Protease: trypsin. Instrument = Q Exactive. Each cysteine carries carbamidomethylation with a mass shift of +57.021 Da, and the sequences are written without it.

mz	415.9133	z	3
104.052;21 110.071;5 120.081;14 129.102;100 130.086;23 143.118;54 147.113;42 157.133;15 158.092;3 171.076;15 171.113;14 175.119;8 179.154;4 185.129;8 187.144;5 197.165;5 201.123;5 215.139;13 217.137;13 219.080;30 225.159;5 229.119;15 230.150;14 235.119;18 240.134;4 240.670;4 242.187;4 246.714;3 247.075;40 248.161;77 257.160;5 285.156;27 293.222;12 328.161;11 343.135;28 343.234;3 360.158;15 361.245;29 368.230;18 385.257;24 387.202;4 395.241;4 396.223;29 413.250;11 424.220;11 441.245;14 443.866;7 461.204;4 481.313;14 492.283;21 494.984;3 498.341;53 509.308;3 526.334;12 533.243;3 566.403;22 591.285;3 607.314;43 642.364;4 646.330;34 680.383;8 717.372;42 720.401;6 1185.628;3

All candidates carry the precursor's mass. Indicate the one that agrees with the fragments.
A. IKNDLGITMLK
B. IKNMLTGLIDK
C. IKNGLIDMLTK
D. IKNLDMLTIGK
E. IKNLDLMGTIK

C

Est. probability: 99%
Peaks accounted for:
- imm. M, 104.052
- y1-H2O, 129.102
- y1-NH3, 130.086
- y1, 147.113
- b2-NH3, 225.159
- y2-H2O, 230.150
- b2, 242.187
- y2, 248.161
- internal-NGL, 285.156
- y3-H2O, 343.234
- internal-IDM, 360.158
- y3, 361.245
- a4, 385.257
- b4-H2O, 395.241
- b4-NH3, 396.223
- b4, 413.250
- internal-DMLT, 461.204
- y4, 492.283
- a5, 498.341
- b5-NH3, 509.308
- b5, 526.334
- y5, 607.314
- y6, 720.401